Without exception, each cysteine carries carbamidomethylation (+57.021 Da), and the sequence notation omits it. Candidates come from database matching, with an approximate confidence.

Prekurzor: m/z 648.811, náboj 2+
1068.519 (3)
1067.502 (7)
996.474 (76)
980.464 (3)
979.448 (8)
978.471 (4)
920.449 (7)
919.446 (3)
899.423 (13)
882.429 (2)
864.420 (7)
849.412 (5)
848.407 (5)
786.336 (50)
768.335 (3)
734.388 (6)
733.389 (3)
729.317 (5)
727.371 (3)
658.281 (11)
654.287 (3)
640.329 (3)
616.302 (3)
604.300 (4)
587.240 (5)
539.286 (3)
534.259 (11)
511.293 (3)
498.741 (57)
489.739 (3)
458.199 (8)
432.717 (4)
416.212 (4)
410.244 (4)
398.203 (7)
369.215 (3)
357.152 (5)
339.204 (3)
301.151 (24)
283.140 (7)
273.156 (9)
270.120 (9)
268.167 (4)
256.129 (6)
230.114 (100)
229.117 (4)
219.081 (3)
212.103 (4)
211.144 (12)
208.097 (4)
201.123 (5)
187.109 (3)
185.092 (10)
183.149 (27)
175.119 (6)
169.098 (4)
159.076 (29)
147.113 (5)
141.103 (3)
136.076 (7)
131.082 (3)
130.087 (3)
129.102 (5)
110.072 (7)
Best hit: TGAAPIGAAE(+14.02)SSHN
Est. probability: 45%
Not ruled out: none of these, 55%
Measured neutral mass: 1295.607 Da
Annotated peaks:
1068.519 (3) [unassigned]
1067.502 (7) [y11+]
996.474 (76) [y10+]
980.464 (3) [unassigned]
979.448 (8) [y10-NH3+]
978.471 (4) [y10-H2O+]
920.449 (7) [unassigned]
919.446 (3) [unassigned]
899.423 (13) [y9+]
882.429 (2) [unassigned]
864.420 (7) [unassigned]
849.412 (5) [unassigned]
848.407 (5) [unassigned]
786.336 (50) [y8+]
768.335 (3) [y8-H2O+]
734.388 (6) [unassigned]
733.389 (3) [unassigned]
729.317 (5) [y7+]
727.371 (3) [unassigned]
658.281 (11) [y6+]
654.287 (3) [unassigned]
640.329 (3) [unassigned]
616.302 (3) [unassigned]
604.300 (4) [unassigned]
587.240 (5) [y5+]
539.286 (3) [unassigned]
534.259 (11) [y11++]
511.293 (3) [b6+]
498.741 (57) [y10++]
489.739 (3) [y10-H2O++]
458.199 (8) [unassigned]
432.717 (4) [unassigned]
416.212 (4) [unassigned]
410.244 (4) [unassigned]
398.203 (7) [b5+]
369.215 (3) [unassigned]
357.152 (5) [y3+]
339.204 (3) [internal APIG]
301.151 (24) [b4+]
283.140 (7) [b4-H2O+]
273.156 (9) [a4+]
270.120 (9) [y2+]
268.167 (4) [internal PIG]
256.129 (6) [unassigned]
230.114 (100) [b3+]
229.117 (4) [unassigned]
219.081 (3) [unassigned]
212.103 (4) [b3-H2O+]
211.144 (12) [internal PI]
208.097 (4) [unassigned]
201.123 (5) [unassigned]
187.109 (3) [unassigned]
185.092 (10) [unassigned]
183.149 (27) [internal PI-CO]
175.119 (6) [unassigned]
169.098 (4) [internal AP]
159.076 (29) [b2+]
147.113 (5) [unassigned]
141.103 (3) [internal AP-CO]
136.076 (7) [unassigned]
131.082 (3) [a2+]
130.087 (3) [unassigned]
129.102 (5) [unassigned]
110.072 (7) [immonium H]

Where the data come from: The sample originates from Methylocystis hydrogenophila. Experimental condition: strain: SC2; material: cells. enzyme=trypsin. Acquisition was done on Q Exactive.